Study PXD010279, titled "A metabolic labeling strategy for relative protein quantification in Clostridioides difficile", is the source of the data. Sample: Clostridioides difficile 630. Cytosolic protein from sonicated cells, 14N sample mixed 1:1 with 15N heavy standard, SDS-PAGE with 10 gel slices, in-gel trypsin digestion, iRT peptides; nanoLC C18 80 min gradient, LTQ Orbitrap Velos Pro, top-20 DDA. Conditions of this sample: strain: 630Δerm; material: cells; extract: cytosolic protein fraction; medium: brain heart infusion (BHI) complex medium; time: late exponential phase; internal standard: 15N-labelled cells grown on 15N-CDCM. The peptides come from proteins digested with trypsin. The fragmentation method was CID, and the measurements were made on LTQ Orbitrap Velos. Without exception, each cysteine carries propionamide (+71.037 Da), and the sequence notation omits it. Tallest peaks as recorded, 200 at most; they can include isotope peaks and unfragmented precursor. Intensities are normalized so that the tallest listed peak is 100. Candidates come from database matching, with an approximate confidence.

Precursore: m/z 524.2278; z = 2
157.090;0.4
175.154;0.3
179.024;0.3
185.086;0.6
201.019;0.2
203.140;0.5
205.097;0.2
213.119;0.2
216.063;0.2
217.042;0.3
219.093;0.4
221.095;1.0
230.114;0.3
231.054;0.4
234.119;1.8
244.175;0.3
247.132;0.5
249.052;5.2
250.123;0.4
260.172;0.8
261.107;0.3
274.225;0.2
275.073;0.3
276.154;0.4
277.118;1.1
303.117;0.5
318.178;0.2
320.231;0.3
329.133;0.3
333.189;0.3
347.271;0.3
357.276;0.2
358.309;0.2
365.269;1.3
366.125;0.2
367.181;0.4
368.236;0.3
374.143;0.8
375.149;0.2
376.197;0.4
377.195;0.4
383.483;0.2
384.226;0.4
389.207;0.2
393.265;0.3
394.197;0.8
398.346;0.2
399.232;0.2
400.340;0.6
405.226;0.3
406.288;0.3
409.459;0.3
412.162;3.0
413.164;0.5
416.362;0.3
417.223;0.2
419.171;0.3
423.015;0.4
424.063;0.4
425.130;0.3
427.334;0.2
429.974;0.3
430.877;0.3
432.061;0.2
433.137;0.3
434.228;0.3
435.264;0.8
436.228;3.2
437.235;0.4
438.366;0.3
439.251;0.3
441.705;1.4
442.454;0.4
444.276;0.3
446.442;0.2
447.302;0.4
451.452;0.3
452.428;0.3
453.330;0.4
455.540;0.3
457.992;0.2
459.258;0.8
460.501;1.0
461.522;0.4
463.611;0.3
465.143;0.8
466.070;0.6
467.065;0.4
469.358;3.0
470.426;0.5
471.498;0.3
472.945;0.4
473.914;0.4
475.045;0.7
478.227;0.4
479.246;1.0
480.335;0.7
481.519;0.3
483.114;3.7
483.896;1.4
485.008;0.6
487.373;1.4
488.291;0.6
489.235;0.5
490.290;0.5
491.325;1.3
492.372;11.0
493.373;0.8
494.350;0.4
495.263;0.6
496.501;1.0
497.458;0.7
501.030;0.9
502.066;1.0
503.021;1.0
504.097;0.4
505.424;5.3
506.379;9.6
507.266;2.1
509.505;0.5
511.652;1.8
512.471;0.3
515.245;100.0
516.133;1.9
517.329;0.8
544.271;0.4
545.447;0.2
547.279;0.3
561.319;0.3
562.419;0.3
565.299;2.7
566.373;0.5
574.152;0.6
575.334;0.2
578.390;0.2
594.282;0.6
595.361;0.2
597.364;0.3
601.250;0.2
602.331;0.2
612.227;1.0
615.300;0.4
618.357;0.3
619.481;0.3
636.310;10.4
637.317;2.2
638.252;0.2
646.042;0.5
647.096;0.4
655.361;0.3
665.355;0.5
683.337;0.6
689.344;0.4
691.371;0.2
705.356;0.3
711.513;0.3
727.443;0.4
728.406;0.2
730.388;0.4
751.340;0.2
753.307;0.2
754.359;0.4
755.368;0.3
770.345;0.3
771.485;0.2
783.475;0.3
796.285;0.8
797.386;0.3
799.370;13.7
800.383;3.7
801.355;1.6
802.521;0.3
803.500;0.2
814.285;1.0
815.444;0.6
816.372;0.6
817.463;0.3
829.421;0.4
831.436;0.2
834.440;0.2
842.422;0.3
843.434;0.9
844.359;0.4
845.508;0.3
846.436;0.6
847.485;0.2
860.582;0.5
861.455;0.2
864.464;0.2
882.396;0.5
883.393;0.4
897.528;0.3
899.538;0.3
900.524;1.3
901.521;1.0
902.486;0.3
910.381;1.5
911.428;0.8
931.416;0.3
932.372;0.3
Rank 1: M(ox)TYAEAMSK, 90%
Chemical formula: C43H70N10O16S2; Monoisotopic mass: 1046.4413 Da; Mass error: -0.2 ppm; Intensity explained: 16%; Bonds covered: 4 of 8; Protein's organism: Clostridioides difficile; Precursor neutral mass: 1046.441 Da; Residues the ladder does not order: M1-T2, A4-E5, A6-M7, S8-K9
Explained peaks:
- a2, 221.095
- b3, 412.162
- b3 13C, 413.164
- y4, 436.228
- y4 13C, 437.235
- y8-H2O 2+, 441.705
- b5, 612.227
- y6, 636.310
- y6 13C, 637.317
- b7-H2O, 796.285
- y7, 799.370
- y7 13C, 800.383
- b7, 814.285
- y8-H2O, 882.396
- y8-H2O 13C, 883.393